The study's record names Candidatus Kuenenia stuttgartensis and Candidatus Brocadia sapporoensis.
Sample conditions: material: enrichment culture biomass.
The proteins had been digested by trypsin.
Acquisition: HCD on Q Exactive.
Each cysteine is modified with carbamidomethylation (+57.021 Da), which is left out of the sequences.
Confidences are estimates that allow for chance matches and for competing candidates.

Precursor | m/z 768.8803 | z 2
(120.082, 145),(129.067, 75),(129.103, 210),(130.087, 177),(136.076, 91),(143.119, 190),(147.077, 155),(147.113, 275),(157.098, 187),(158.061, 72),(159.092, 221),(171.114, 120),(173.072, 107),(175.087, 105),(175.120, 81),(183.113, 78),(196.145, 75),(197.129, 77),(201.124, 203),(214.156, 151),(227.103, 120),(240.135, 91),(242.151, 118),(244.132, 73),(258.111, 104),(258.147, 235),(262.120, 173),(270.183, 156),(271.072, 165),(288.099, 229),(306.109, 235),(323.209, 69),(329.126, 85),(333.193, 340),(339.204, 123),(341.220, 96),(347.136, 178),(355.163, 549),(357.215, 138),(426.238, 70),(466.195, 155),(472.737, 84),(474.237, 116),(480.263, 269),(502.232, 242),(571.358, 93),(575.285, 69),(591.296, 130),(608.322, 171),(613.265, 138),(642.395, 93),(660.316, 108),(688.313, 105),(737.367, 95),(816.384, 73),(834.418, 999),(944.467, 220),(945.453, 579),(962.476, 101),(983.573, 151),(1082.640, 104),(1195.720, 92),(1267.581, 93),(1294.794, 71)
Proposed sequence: VGISW[Dioxidation]QPEQFWK (strong, 90%)
Modified residues: dioxidation on W5
Chemical formula: C73H101N17O20
Calculated mass: 1535.7409 Da
Precursor mass error: +3.4 ppm
Intensity explained: 71%
Precursor neutral mass: 1535.746 Da
Residues whose order the peaks leave open: V1-G2
Explained peaks:
(120.082, 145) F immonium,(129.067, 75) ?,(129.103, 210) a2,(130.087, 177) y1-NH3,(136.076, 91) ?,(143.119, 190) int(GI-CO),(147.077, 155) ?,(147.113, 275) y1,(157.098, 187) b2,(158.061, 72) ?,(159.092, 221) W immonium,(171.114, 120) int(GI),(173.072, 107) ?,(175.087, 105) ?,(175.120, 81) ?,(183.113, 78) int(IS-H2O),(196.145, 75) ?,(197.129, 77) ?,(201.124, 203) int(IS),(214.156, 151) ?,(227.103, 120) int(PE),(240.135, 91) int(GIS-H2O),(242.151, 118) ?,(244.132, 73) ?,(258.111, 104) int(EQ),(258.147, 235) int(GIS),(262.120, 173) ?,(270.183, 156) b3,(271.072, 165) ?,(288.099, 229) int(SW[Dioxidation]-H2O),(306.109, 235) int(SW[Dioxidation]),(323.209, 69) ?,(329.126, 85) ?,(333.193, 340) y2,(339.204, 123) b4-H2O,(341.220, 96) ?,(347.136, 178) int(W[Dioxidation]Q),(355.163, 549) int(QPE),(357.215, 138) b4,(426.238, 70) ?,(466.195, 155) ?,(472.737, 84) y7-H2O^2+,(474.237, 116) ?,(480.263, 269) y3,(502.232, 242) int(PEQF),(571.358, 93) ?,(575.285, 69) b5,(591.296, 130) y4-NH3,(608.322, 171) y4,(613.265, 138) ?,(642.395, 93) ?,(660.316, 108) ?,(688.313, 105) int(PEQFW),(737.367, 95) y5,(816.384, 73) ?,(834.418, 999) y6,(944.467, 220) y7-H2O,(945.453, 579) y7-NH3,(962.476, 101) y7,(983.573, 151) ?,(1082.640, 104) ?,(1195.720, 92) ?,(1267.581, 93) y9,(1294.794, 71) ?